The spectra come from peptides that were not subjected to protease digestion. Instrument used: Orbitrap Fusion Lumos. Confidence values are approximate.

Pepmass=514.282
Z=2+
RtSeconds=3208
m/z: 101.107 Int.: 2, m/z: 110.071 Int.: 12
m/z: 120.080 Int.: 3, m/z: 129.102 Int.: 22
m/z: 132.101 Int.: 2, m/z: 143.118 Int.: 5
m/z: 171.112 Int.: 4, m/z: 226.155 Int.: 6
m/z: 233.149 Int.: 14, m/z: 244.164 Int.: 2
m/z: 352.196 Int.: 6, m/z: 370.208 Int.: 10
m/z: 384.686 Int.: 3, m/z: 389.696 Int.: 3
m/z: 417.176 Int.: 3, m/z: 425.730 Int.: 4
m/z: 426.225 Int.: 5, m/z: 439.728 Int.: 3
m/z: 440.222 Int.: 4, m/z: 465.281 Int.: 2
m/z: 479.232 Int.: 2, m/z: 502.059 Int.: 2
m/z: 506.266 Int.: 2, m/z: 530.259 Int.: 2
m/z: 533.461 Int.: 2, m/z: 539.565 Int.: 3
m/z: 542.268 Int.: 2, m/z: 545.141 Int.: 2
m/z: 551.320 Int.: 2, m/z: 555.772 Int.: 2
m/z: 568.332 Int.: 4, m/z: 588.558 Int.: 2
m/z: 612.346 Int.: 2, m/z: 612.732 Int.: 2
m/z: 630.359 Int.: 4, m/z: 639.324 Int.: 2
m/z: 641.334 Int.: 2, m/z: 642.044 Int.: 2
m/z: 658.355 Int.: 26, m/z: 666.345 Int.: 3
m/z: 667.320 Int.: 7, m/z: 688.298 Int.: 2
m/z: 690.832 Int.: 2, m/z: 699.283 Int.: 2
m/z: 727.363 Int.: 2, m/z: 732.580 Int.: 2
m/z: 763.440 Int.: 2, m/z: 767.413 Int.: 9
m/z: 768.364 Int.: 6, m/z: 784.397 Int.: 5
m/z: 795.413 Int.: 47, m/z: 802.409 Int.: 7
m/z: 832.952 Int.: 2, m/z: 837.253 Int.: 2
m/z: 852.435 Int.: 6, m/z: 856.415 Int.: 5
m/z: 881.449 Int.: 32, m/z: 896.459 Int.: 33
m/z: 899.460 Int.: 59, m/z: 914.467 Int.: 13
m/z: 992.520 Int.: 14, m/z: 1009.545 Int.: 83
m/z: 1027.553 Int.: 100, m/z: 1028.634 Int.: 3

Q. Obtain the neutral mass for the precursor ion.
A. 1026.549 Da; that is (m/z − 1.00728) times 2.

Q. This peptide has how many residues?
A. The peptide is 9 residues long.

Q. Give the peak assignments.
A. y1 132.101, y2 233.149, y3 370.208, y5 630.359, y7 802.409, y8 899.460, b2 226.155, b6 658.355, b7 795.413, b8 896.459, y3-H2O 352.196, y4-H2O 465.281, y5-H2O 612.346, y7-H2O 784.397, y8-H2O 881.449, b6-NH3 641.334, b7-NH3++ 389.696, b8-H2O++ 439.728, b8-NH3++ 440.222, a1 101.107, a7 767.413, precursor 1027.553, int PGDF 417.176, int PGDFI 530.259, int PGDFIH 667.320, immonium H 110.071, immonium F 120.080

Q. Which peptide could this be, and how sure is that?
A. KPGDFIHTL [99%]